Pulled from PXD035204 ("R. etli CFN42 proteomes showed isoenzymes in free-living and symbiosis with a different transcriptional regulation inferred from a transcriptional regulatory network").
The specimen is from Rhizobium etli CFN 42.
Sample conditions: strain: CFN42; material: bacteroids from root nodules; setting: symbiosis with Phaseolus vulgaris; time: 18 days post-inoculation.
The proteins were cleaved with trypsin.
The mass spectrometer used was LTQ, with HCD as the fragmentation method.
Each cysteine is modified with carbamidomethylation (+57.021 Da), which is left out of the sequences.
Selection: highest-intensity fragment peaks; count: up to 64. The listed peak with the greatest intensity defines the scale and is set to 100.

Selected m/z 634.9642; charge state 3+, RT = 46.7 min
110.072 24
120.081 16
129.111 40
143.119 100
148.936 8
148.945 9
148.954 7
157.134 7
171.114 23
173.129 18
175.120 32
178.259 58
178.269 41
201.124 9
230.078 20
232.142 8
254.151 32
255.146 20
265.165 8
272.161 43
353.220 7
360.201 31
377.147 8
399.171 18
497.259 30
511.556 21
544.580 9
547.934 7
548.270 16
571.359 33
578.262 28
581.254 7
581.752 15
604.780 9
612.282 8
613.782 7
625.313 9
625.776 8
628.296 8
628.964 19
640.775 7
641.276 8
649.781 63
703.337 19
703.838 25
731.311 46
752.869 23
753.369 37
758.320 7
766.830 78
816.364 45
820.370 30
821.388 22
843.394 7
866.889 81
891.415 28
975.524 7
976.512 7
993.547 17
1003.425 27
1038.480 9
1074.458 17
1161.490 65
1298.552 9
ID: GITVAYHSACSMQHGQR
Estimated confidence: 0.99
Competing matches: -
PTMs: only the fixed ones
Theoretical neutral mass: 1901.8625 Da
Share of listed intensity explained: 58%
Source protein: Glycolate oxidase iron-sulfur subunit (glcF, Q2KC15)
Peak assignments:
110.072 24 H immonium
120.081 16 none
129.111 40 none
143.119 100 a2
148.936 8 none
148.945 9 none
148.954 7 none
157.134 7 none
171.114 23 b2
173.129 18 internal TV-CO
175.120 32 y1
178.259 58 none
178.269 41 none
201.124 9 internal TV
230.078 20 none
232.142 8 none
254.151 32 b3-H2O
255.146 20 none
265.165 8 none
272.161 43 b3
353.220 7 b4-H2O
360.201 31 y3
377.147 8 none
399.171 18 none
497.259 30 y4
511.556 21 none
544.580 9 y14³⁺
547.934 7 none
548.270 16 none
571.359 33 none
578.262 28 y15³⁺
581.254 7 y10²⁺
581.752 15 none
604.780 9 none
612.282 8 none
613.782 7 none
625.313 9 y5
625.776 8 none
628.296 8 none
628.964 19 prec-H2O³⁺
640.775 7 y11-H2O²⁺
641.276 8 y11-H2O²⁺ isotope
649.781 63 y11²⁺
703.337 19 none
703.838 25 none
731.311 46 y12²⁺
752.869 23 none
753.369 37 none
758.320 7 y13-NH3²⁺
766.830 78 y13²⁺
816.364 45 y14²⁺
820.370 30 none
821.388 22 none
843.394 7 y7
866.889 81 y15²⁺
891.415 28 none
975.524 7 none
976.512 7 none
993.547 17 none
1003.425 27 y8
1038.480 9 none
1074.458 17 y9
1161.490 65 y10
1298.552 9 y11